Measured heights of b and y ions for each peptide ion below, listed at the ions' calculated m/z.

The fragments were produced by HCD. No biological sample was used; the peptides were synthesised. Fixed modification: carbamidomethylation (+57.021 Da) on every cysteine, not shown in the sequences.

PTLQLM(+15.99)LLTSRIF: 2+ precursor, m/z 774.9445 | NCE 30
166.09	11	y1
199.11	73	b2
279.17	8	y2
312.19	38	b3
435.27	16	y3
440.25	72	b4
522.30	31	y4
553.33	33	b5
619.35	5	y10^2
623.35	100	y5
635.86	55	b11^2
675.89	9	y11^2
692.41	44	b12^2
700.37	16	b6
736.44	84	y6
813.45	16	b7
849.52	75	y7
926.54	12	b8
996.55	83	y8
1109.64	78	y9
1237.70	52	y10
1350.78	30	y11
1451.83	16	y12

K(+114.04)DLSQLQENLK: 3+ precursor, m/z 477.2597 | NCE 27
147.11	10	y1
260.20	5	y2
279.65	3	b4^2
316.17	6	y5^2
343.68	4	b5^2
358.17	21	b2
372.72	12	y6^2
374.24	12	y3
400.22	3	b6^2
464.25	1	b7^2
471.26	40	b3
503.28	54	y4
528.77	1	b8^2
558.29	22	b4
631.34	100	y5
686.35	82	b5
744.43	54	y6
799.43	12	b6
872.48	5	y7
959.52	3	y8

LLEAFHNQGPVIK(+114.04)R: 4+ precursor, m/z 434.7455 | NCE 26
175.12	19	y1
209.13	2	y2^2
227.18	51	b2
265.67	18	y3^2
356.22	6	b3
363.73	54	y5^2
388.22	1	y9^3
392.25	12	y6^2
413.22	2	b7^2
417.26	87	y2
427.26	2	b4
437.24	1	y10^3
456.27	1	y7^2
460.92	7	y11^3
477.25	9	b8^2
503.94	14	y12^3
505.76	37	b9^2
513.30	3	y8^2
530.34	100	y3
541.63	17	y13^3
554.28	6	b10^2
581.83	11	y9^2
603.82	1	b11^2
629.41	28	y4
690.88	30	y11^2
726.46	26	y5
755.40	16	y12^2
783.48	9	y6
911.54	2	y7
953.48	1	b8
1010.51	7	b9
1025.59	3	y8

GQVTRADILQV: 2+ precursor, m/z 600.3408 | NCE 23
118.09	2	y1
186.09	17	b2
246.14	35	y2
285.16	5	b3
359.23	12	y3
386.20	1	b4
421.23	14	b8^2
472.31	1	y4
477.77	31	b9^2
541.80	42	b10^2
542.30	22	b5
613.34	3	b6
728.37	15	b7
814.48	2	y7
841.45	71	b8
915.53	8	y8
954.54	100	b9
1082.60	8	b10

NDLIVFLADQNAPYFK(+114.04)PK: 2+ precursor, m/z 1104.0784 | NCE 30
147.11	2	y1
230.08	22	b2
244.17	28	y2
343.16	100	b3
456.25	52	b4
486.30	21	y3
555.31	25	b5
633.37	9	y4
702.38	15	b6
753.39	1	y12^2
796.44	2	y5
815.47	6	b7
826.93	1	y13^2
876.46	2	y14^2
886.50	3	b8
893.49	49	y6
964.53	15	y7
1001.53	1	b9
1078.57	14	y8
1129.59	1	b10
1206.63	10	y9
1243.63	1	b11
1314.67	4	b12
1321.65	19	y10
1392.69	30	y11
1505.77	15	y12
1652.84	17	y13
1751.91	9	y14

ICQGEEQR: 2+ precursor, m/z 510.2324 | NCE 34
175.12	21	y1
274.12	32	b2
303.18	21	y2
432.22	15	y3
453.69	20	y7^2
561.26	14	y4
618.28	93	y5
746.34	100	y6
906.37	61	y7

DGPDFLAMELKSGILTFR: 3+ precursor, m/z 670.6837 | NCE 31
173.06	7	b2
175.12	7	y1
270.11	15	b3
322.19	5	y2
385.14	13	b4
423.24	13	y3
461.28	15	y8^2
517.82	19	y9^2
532.20	11	b5
536.32	23	y4
582.34	12	y10^2
645.29	3	b6
647.86	39	y11^2
649.40	6	y5
683.38	100	y12^2
706.42	31	y6
716.33	2	b7
739.92	92	y13^2
793.46	89	y7
813.46	63	y14^2
870.97	54	y15^2
918.47	1	b17^2
919.50	15	y16^2
921.55	33	y8
948.01	2	y17^2
976.41	1	b9
1034.64	17	y9
1163.68	13	y10
1294.72	8	y11
1365.76	6	y12

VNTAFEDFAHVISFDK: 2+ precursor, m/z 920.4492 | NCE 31
147.11	46	y1
214.12	89	b2
262.14	54	y2
315.17	81	b3
386.20	24	b4
409.21	15	y3
496.24	100	y4
533.27	9	b5
609.32	76	y5
708.39	53	y6
727.85	26	y12^2
763.37	34	y13^2
813.89	49	y14^2
845.45	69	y7
870.92	26	y15^2
916.49	62	y8
1063.56	41	y9
1132.51	38	b10
1178.58	73	y10
1231.57	14	b11
1307.63	78	y11
1454.70	72	y12
1525.73	36	y13

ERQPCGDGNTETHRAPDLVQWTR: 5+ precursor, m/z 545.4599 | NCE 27
175.12	10	y1
276.17	7	y2
286.15	2	b2
295.66	2	y4^2
414.21	37	b3
460.25	2	y11^3
462.25	36	y3
507.77	3	y8^2
570.63	2	y14^3
590.30	61	y4
621.34	4	y10^2
627.65	35	y16^3
641.28	22	b17^3
665.99	29	y17^3
678.97	33	b18^3
685.00	100	y18^3
689.37	10	y5
689.87	16	y11^2
712.00	6	b19^3
738.34	13	y19^3
740.39	22	y12^2
770.69	3	y20^3
802.46	10	y6
804.92	11	y13^2
855.44	11	y14^2
940.97	6	y16^2

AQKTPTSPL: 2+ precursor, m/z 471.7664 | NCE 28
132.10	5	y1
200.10	15	b2
229.15	100	y2
316.19	10	y3
328.20	5	b3
406.22	2	b8^2
429.25	10	b4
436.25	2	y8^2
514.29	9	y5
526.30	2	b5
615.33	6	y6
627.35	4	b6
714.38	22	b7
743.43	34	y7
871.49	1	y8

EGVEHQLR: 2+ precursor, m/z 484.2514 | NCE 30
175.12	33	y1
187.07	29	b2
277.16	52	y4^2
286.14	13	b3
288.20	26	y2
341.69	24	y5^2
391.22	26	y6^2
415.18	2	b4
416.26	62	y3
419.73	56	y7^2
552.24	7	b5
553.32	100	y4
680.30	5	b6
682.36	76	y5
781.43	9	y6
793.38	2	b7
838.45	6	y7

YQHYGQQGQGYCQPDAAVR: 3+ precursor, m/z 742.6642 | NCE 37
175.12	21	y1
274.19	5	y2
292.13	3	b2
314.67	6	y6^2
345.22	7	y3
389.17	3	b6^2
416.26	60	y4
429.19	26	b3
453.20	2	b7^2
481.71	4	b8^2
531.29	15	y5
574.25	3	b10^2
592.25	8	b4
628.34	100	y6
649.27	6	b5
756.40	20	y7
777.33	13	b6
899.40	8	y16^2
905.39	7	b7
916.43	34	y8
962.41	5	b8
1079.49	7	y9
1090.47	4	b9
1136.52	19	y10
1147.49	6	b10
1264.57	1	y11
1310.55	2	b11
1321.60	2	y12

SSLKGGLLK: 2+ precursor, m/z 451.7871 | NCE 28
147.11	100	y1
175.07	23	b2
244.17	23	y5^2
260.20	20	y2
288.16	5	b3
308.21	10	y6^2
364.76	41	y7^2
408.27	45	y8^2
416.25	6	b4
430.30	6	y4
473.27	4	b5
487.32	82	y5
530.29	6	b6
615.42	83	y6
643.38	64	b7
728.50	43	y7
756.46	43	b8
815.53	4	y8

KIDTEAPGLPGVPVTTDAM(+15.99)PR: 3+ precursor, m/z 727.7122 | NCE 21
272.17	2	y2
463.25	3	b9^2
490.24	3	y4
502.25	100	y9^2
511.78	2	b10^2
540.29	12	b11^2
551.78	1	y10^2
587.30	1	b5
589.82	24	b12^2
605.27	3	y5
628.82	29	y12^2
638.35	3	b13^2
658.34	8	b6
687.89	2	b14^2
706.32	5	y6
738.41	1	b15^2
762.40	3	y15^2
807.37	11	y7
812.41	3	b8
906.43	2	y8
925.50	31	b9
1003.49	53	y9
1079.57	10	b11
1178.64	31	b12
1256.63	2	y12